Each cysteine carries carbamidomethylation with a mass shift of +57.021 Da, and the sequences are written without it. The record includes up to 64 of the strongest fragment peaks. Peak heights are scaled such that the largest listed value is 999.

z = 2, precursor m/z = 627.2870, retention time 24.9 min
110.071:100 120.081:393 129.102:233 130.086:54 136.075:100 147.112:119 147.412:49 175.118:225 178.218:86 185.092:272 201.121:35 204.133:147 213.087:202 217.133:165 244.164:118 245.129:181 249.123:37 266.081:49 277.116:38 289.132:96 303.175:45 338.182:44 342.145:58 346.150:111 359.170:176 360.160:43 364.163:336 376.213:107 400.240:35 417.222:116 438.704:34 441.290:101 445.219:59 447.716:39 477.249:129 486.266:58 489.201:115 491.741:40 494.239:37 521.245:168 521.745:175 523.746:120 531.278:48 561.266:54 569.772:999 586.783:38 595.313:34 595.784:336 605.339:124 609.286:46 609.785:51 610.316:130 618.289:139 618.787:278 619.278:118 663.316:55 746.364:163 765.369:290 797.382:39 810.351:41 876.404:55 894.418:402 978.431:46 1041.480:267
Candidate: DPFECKICGK [high, 99%]
Modified residues: only the fixed ones | Formula: C53H84N14O17S2 | Theoretical neutral mass: 1252.5580 Da | Precursor mass error: +1.1 ppm | Share of listed intensity explained: 64% | Bond coverage: 9 of 9 | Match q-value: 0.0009 | Observed mass: 1252.559 Da
Labelled peaks: [(120.08, "imm(F)"), (129.10, "y(1)-18"), (130.09, "y(1)-17"), (147.11, "y(1)"), (185.09, "a(2)"), (204.13, "y(2)"), (213.09, "b(2)"), (217.13, "int(PF-28)"), (245.13, "int(PF)"), (249.12, "int(FE-28)"), (277.12, "int(FE)"), (289.13, "int(CK)"), (303.18, "y(5)^2"), (342.15, "b(3)-18"), (346.15, "y(3)-18"), (360.16, "b(3)"), (364.16, "y(3)"), (438.70, "y(7)-18^2"), (447.72, "y(7)^2"), (477.25, "y(4)"), (489.20, "b(4)"), (521.25, "y(8)^2"), (521.75, "y(8)^2 iso1"), (561.27, "y(9)-17^2"), (569.77, "y(9)^2"), (605.34, "y(5)"), (618.29, "precursor-18^2"), (765.37, "y(6)"), (876.40, "y(7)-18"), (894.42, "y(7)"), (1041.48, "y(8)")]

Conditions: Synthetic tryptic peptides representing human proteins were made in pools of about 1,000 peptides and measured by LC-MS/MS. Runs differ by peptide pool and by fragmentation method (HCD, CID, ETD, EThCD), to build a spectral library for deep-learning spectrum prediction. Sample conditions: run type: standard; material: synthetic tryptic peptide pool. Acquisition: HCD on Orbitrap Fusion ETD. The sample consists of synthetic peptides.